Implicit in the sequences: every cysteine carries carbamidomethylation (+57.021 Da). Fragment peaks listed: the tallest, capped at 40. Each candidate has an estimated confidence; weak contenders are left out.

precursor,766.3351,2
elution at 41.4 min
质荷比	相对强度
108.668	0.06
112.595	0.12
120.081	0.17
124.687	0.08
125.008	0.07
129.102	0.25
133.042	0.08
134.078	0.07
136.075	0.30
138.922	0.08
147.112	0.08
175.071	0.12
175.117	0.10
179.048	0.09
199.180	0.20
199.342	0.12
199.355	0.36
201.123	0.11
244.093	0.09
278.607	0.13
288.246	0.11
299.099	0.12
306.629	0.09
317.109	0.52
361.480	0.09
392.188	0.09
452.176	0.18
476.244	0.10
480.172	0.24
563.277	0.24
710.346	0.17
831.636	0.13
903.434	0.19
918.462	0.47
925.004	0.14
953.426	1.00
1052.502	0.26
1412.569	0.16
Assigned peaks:
147.112,y(1) +K
476.244,y(4) +SNQ
563.277,y(5) +S
710.346,y(6) +F
953.426,y(8) +NE
1052.502,y(9) +V
317.109,b(3) +DSN
480.172,b(4) +Y
129.102,y(1)-H2O
299.099,b(3)-H2O
175.071,a(2)
452.176,a(4)
244.093,NE internal
120.081,imm(F)
136.075,imm(Y)
Peptide: DSNYVNEFSSNQK, 0.99
Modified residues: none; Formula: C64H94N18O26; Theoretical neutral mass: 1530.6587 Da; Precursor error: -2.0 ppm; Intensity explained: 55%; Neutral mass: 1530.656 Da

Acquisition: The biological source of the sample is Schistosoma mansoni. Sample details: material: esophageal fragment of adult worm; time: adult, 45 days after mouse infection. For digestion, trypsin was used. Analysis was carried out on Q Exactive HF.